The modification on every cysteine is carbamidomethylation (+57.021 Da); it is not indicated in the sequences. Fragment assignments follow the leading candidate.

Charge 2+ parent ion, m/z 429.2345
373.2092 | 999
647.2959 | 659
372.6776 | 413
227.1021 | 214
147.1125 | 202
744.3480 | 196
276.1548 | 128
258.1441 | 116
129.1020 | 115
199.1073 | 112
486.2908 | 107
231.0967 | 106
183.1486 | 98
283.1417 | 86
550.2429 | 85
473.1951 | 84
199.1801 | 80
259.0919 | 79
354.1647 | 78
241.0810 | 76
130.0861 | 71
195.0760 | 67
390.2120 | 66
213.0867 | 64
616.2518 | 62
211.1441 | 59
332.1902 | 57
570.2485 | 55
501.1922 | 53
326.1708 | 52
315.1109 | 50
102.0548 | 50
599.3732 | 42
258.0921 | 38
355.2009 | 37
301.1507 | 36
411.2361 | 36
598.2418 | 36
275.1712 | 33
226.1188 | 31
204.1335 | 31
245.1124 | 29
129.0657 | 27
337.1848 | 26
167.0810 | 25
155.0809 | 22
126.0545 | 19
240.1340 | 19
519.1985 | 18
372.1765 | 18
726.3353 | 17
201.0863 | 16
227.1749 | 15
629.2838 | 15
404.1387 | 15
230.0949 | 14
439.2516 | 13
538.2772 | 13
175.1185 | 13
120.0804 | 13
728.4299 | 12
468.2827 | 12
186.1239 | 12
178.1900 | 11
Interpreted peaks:
- 373.21: y3
- 147.11: y1
- 276.15: y2
- 258.14: y2-H2O
- 129.10: y1-H2O
- 486.29: y4
- 231.10: a2
- 259.09: b2
- 354.16: b3-H2O
- 241.08: b2-H2O
- 130.09: y1-NH3
- 102.05: a1
- 599.37: y5
- 355.20: y3-H2O
- 372.18: b3
- 468.28: y4-H2O
Candidate peptides:
1. EELIPEK [weak, 60%]
2. EELLPEK [very weak, 35%]
These differ only by I and L, which have the same mass.
Precursor neutral mass: 856.454 Da

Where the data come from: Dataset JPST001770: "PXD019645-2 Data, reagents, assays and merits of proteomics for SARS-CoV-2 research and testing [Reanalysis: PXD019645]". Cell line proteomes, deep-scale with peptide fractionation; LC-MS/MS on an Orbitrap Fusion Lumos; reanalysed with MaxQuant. The proteins had been digested by trypsin. Note that the instrument was Orbitrap Fusion Lumos.